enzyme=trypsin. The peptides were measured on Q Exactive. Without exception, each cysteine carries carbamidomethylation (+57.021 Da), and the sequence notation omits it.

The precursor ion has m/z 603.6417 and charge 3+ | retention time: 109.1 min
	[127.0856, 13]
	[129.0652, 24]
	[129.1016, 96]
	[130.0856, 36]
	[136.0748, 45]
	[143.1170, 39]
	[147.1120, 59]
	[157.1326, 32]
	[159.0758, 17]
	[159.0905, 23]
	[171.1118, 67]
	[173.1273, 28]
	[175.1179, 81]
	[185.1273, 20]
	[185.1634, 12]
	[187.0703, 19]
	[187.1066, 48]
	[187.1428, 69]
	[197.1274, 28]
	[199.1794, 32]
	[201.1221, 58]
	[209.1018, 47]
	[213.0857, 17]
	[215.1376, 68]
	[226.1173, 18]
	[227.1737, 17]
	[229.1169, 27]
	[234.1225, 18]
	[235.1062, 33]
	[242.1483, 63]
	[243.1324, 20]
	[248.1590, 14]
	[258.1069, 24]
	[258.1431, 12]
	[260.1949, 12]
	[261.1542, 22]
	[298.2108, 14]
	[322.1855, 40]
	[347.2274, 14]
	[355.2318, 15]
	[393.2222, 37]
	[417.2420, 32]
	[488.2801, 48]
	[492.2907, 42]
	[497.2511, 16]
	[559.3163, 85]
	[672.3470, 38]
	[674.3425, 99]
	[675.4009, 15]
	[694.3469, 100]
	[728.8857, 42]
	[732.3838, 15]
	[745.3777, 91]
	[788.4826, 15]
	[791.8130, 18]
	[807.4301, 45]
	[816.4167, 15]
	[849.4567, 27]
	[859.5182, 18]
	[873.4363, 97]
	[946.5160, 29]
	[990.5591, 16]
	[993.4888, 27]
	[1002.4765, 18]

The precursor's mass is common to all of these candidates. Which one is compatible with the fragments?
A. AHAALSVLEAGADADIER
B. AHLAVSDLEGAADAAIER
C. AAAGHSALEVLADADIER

Option: B; peptide: AHLAVSDLEGAADAAIER. b and y ions that find a matching peak: 3 for A, 17 for B and 2 for C.

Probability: 0.99
Peaks accounted for:
  694.3469 b7
  674.3425 y6
  873.4363 y9
  745.3777 y7
  559.3163 y5
  175.1179 y1
  488.2801 y4
  209.1018 b2
  807.4301 b8
  492.2907 b5
  322.1855 b3
  393.2222 b4
  417.2420 y3
  993.4888 b10
  258.1069 int EGA
  1002.4765 y10
  497.2511 b10^2
  816.4167 y8
  258.1431 int AVS